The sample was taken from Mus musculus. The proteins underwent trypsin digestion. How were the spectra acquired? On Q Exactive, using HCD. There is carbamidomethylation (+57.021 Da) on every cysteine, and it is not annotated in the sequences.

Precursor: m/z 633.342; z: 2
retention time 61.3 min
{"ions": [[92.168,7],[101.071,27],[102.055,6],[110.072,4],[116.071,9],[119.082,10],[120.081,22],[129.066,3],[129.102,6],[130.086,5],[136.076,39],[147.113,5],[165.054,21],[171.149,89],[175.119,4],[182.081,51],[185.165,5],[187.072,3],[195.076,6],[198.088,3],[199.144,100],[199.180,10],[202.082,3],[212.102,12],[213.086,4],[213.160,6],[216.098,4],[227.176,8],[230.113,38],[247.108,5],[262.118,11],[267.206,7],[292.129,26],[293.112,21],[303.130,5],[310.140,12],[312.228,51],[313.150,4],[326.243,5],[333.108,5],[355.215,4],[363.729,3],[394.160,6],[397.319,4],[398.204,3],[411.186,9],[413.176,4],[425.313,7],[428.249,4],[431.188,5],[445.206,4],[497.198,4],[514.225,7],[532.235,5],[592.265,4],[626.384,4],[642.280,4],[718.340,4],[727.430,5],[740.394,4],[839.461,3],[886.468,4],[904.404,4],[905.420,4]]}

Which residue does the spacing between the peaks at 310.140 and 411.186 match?
The distance between the peaks is 101.046, which fits the residue mass of threonine (T), 101.048.

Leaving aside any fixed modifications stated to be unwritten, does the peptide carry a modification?
Modifications to report: none.

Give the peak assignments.
101.07: Imm-Q, 136.08: Imm-Y, 171.15: a2, 182.08: y1, 185.17: int(VL-CO), 198.09: int(NT-H2O), 199.14: b2, 199.18: int(LL-CO), 202.08: int(SN), 212.10: int(TQ-H2O), 213.16: int(VL), 216.10: int(NT), 227.18: int(LL), 230.11: int(TQ), 292.13: y2-H2O, 293.11: y2-NH3, 303.13: int(SNT), 310.14: y2, 312.23: b3, 326.24: int(VLL), 394.16: y3-NH3, 397.32: a4, 411.19: y3, 425.31: b4, 428.25: int(LLSN), 431.19: int(SNTQ), 445.21: int(NTQT), 626.38: b6, 727.43: b7

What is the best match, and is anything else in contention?
VVLLSNTQTQY - 0.99

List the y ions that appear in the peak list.
y1, y2 and y3.

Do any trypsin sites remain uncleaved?
None were missed.

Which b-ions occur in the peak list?
b2, b3, b4, b6 and b7.

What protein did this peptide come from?
Neurotrimin (Ntm, Q99PJ0), residues 88 to 98.